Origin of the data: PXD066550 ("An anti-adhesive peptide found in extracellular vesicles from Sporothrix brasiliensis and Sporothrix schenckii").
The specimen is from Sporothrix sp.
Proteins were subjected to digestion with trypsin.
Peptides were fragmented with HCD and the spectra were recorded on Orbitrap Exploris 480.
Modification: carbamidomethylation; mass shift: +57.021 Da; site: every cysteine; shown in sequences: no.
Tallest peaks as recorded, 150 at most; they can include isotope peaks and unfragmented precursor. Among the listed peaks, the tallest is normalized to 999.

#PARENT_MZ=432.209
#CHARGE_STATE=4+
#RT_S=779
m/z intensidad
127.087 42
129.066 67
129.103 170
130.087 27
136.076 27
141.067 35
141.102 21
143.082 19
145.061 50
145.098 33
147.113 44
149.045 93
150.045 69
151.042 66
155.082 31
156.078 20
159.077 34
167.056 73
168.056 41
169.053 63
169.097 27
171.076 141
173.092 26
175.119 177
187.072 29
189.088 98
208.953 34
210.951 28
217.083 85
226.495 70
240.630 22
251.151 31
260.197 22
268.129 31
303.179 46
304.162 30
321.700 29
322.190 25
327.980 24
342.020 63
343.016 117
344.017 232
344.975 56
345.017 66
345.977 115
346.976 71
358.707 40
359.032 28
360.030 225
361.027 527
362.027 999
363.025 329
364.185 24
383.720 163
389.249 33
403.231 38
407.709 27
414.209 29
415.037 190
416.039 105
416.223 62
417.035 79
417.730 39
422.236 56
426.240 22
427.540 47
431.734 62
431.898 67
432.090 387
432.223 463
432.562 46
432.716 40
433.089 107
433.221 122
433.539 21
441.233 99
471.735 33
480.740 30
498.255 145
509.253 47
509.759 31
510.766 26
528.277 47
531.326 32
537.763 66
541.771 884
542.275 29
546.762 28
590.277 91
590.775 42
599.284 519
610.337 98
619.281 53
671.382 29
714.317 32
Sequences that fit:
- ALHGESGGGEDGQKVER, 90%
Modified residues: none
Protein: Small ribosomal subunit protein eS1 (RPS1, A0ABP0AYB4)
Stretches of unproven order: A1-H3, G4-G7, G12-Q13
Fragment annotation: y1 175.119, y2 304.162, b3 322.190, y6²⁺ 358.707, y3 403.231, y7-NH3²⁺ 407.709, y7²⁺ 416.223, y8-H2O²⁺ 471.735, y8²⁺ 480.740, y9²⁺ 509.253, y9²⁺ isotope 509.759, y4 531.326, y10²⁺ 537.763